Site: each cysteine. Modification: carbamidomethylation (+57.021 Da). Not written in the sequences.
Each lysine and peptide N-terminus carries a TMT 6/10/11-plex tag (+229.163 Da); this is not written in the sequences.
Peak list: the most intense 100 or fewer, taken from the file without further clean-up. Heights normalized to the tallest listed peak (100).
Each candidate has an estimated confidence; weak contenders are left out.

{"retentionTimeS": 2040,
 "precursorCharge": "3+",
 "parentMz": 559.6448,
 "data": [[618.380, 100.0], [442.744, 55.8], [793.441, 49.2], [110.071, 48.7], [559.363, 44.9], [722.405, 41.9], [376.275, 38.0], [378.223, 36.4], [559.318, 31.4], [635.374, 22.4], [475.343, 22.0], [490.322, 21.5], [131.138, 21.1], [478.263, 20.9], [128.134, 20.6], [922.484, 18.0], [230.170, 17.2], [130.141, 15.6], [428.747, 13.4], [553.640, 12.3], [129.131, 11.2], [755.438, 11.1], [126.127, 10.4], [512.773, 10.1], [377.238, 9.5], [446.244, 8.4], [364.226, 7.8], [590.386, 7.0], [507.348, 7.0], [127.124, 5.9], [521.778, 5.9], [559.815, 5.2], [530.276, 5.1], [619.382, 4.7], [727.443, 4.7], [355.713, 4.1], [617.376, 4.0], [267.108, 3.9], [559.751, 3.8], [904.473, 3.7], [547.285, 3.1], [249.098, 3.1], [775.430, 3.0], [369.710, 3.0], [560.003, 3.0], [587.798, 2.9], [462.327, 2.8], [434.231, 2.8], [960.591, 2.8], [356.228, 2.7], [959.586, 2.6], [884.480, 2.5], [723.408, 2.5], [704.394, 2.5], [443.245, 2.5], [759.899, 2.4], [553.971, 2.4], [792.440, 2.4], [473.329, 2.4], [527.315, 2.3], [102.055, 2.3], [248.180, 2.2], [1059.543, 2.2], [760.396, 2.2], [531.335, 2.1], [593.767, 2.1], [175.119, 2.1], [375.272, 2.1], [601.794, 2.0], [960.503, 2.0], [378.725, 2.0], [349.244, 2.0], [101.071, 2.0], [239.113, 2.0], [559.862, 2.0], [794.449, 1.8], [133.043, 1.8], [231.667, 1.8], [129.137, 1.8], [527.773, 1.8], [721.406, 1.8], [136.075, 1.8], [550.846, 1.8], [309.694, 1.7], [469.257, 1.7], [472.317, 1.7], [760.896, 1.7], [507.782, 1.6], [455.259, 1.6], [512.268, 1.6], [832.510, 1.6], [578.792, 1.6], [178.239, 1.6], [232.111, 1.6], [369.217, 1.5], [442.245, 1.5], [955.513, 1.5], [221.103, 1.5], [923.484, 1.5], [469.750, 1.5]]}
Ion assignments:
- 101.071: imm(Q)
- 102.055: imm(E)
- 110.071: imm(H)
- 126.127: reporter ion
- 127.124: reporter ion
- 128.134: reporter ion
- 129.131: reporter ion
- 129.137: reporter ion
- 130.141: reporter ion
- 131.138: reporter ion
- 133.043: imm(C(cam))
- 230.170: whole tag
- 239.113: int. HE-CO
- 249.098: int. HE-H2O
- 267.108: int. HE
- 349.244: a1
- 369.217: b4-H2O^2
- 369.710: b4-NH3^2
- 376.275: y1
- 377.238: b1
- 378.223: b4^2
- 378.725: b4^2+i
- 434.231: b5-NH3^2
- 442.744: b5^2
- 443.245: b5^2+i
- 462.327: a2
- 469.257: b6-H2O^2
- 469.750: b6-NH3^2
- 475.343: y2
- 478.263: b6^2
- 490.322: b2
- 512.773: b7-H2O^2
- 521.778: b7^2
- 530.276: y7^2
- 553.640: precursor-H2O^3
- 553.971: precursor-H2O^3+i
- 590.386: a3
- 601.794: b8^2
- 618.380: b3
- 619.382: b3+i
- 635.374: y3
- 704.394: y4-H2O
- 722.405: y4
- 723.408: y4+i
- 727.443: a4
- 755.438: b4
- 775.430: y5-H2O
- 793.441: y5
- 794.449: y5+i
- 884.480: b5
- 904.473: y6-H2O
- 922.484: y6
- 923.484: y6+i
- 955.513: b6
- 1059.543: y7
Proposed sequence: FIQHEASCVK
Est. probability: 0.99
Could also be: nothing close
Modifications: only the fixed ones
Formula: C69[13C]8H123N17[15N]2O20S
Calculated mass: 1675.9122 Da
Precursor mass error: +0.2 ppm
Share of listed intensity explained: 78%
Protein match: Complement C3 (C3, A0ABI8ASK7)
Location: 714-723
Order not shown by the fragments: none

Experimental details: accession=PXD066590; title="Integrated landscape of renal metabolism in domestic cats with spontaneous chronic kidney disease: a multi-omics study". The sample under study is from Felis catus. Sample details: material: kidney cortex. Proteins were digested with trypsin. Instrument of acquisition: Orbitrap Fusion Lumos.